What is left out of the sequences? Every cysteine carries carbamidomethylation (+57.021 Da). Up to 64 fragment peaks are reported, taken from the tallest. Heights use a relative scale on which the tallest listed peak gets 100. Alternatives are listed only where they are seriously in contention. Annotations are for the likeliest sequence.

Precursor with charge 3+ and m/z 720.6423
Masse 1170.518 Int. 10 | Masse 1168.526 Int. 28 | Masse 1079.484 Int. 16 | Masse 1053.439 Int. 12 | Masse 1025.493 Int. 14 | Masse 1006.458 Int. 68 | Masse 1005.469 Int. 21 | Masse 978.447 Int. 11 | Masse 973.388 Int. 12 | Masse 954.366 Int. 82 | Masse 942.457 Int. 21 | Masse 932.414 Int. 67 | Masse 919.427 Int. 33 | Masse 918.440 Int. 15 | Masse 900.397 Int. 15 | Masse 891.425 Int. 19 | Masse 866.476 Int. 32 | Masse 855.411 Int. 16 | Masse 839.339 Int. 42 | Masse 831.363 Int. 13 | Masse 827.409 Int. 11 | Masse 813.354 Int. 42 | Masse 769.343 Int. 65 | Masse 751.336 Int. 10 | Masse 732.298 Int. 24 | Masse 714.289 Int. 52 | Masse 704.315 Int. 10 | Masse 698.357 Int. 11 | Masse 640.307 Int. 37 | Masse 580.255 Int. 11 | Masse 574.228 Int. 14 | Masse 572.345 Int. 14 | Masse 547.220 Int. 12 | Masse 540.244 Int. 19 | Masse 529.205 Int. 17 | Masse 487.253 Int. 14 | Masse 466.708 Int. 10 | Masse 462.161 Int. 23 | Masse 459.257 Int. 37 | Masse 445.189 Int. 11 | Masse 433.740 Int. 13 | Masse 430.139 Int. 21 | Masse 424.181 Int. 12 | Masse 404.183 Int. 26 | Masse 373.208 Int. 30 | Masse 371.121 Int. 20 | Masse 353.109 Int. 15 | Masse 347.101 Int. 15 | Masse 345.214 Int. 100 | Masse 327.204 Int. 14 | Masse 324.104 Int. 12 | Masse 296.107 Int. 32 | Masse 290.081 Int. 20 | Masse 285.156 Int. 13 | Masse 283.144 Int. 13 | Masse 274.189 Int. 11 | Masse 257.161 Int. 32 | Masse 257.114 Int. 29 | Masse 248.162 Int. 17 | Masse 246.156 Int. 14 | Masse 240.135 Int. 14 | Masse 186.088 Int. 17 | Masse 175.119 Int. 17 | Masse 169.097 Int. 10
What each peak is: nothing assigned
Possible sequences: unassigned

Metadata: In terms of species, the sample is from Sordaria macrospora. Proteolysis was carried out with trypsin. Instrument | Q Exactive HF. The software merged each recognised isotope cluster into one peak at charge 1.